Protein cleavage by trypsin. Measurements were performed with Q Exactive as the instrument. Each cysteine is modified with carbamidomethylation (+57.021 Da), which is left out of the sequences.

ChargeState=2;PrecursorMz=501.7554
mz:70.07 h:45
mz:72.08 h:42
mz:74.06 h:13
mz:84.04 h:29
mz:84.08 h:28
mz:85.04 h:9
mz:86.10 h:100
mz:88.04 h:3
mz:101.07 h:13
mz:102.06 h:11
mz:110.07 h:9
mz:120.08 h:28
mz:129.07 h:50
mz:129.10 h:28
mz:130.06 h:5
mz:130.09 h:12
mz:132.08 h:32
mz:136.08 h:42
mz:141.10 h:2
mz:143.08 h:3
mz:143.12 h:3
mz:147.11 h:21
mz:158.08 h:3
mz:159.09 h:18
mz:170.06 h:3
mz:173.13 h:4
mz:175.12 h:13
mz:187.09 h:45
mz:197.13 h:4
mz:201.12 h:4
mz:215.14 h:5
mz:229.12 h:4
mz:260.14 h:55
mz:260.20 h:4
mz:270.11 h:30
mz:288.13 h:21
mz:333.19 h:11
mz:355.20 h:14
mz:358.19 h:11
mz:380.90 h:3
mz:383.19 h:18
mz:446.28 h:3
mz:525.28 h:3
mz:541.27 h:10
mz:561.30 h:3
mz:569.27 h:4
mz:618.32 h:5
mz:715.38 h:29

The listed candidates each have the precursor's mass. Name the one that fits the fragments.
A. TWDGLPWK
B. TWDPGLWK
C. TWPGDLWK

C, which is TWPGDLWK.

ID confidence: 99%
Fragment matches: y1 = 147.11, y2 = 333.19, y3 = 446.28, y4 = 561.30, y5 = 618.32, y6 = 715.38, y6(2+) = 358.19, b2 = 288.13, y1-H2O = 129.10, y1-NH3 = 130.09, a1 = 74.06, a2 = 260.14, internal-DL-CO = 201.12, internal-DL = 229.12, internal-PGD = 270.11, internal-PGDL = 383.19, internal-PGDLW = 569.27, P immonium = 70.07, K-NH3 immonium = 84.08, L/I immonium = 86.10, D immonium = 88.04, W immonium = 159.09